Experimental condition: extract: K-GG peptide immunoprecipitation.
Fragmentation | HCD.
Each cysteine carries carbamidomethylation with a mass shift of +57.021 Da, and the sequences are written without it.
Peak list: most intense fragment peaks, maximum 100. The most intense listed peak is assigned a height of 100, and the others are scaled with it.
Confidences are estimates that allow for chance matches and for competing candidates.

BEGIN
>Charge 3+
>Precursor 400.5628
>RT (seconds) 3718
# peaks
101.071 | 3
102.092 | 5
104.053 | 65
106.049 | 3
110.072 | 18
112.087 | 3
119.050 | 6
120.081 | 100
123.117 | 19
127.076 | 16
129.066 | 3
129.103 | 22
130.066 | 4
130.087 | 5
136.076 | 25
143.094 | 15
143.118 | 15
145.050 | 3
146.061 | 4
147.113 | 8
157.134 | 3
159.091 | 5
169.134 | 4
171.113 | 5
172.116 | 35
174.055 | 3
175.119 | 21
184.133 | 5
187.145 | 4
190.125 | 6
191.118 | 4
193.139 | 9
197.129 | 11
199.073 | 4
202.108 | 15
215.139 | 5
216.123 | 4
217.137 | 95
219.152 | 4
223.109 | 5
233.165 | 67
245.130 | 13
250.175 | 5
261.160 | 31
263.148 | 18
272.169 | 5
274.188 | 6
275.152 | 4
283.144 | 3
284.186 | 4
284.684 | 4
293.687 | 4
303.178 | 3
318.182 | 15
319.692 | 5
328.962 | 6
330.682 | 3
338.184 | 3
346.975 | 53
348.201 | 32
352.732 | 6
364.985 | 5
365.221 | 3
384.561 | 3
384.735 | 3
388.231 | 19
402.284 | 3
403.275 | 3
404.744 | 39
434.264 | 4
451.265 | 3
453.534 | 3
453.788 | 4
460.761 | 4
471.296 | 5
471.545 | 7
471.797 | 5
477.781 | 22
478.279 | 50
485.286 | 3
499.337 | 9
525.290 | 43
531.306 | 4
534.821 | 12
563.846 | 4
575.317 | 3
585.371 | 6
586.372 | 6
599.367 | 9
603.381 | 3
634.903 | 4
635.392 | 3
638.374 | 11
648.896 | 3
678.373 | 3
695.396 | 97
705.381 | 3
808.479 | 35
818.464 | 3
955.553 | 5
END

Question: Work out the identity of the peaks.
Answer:
immonium M: 104.053
immonium H: 110.072
immonium R-NH3: 112.087
immonium F: 120.081
internal LG-CO: 143.118
internal LG: 171.113
y1: 175.119
a2: 217.137
internal LF-CO: 233.165
b2: 245.130
internal LF: 261.160
y4^2: 263.148
y2: 274.188
internal FLG: 318.182
y5^2: 319.692
y6^2: 348.201
y3: 388.231
y7^2: 404.744
y8^2: 478.279
y4: 525.290
y9^2: 534.821
y5: 638.374
y6-NH3: 678.373
y6: 695.396
y7: 808.479
y8: 955.553

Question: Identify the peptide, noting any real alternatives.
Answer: MLFLGLHNVR
Est. probability: 0.99
Also possible: n/a

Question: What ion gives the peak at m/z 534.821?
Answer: Assignment for m/z 534.821: y9^2, i.e. the last 9 residues (LFLGLHNVR), charge 2+.

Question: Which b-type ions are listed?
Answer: b2.

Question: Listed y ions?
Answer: y1, y2, y3, y4, y5, y6, y7, y8 and y9.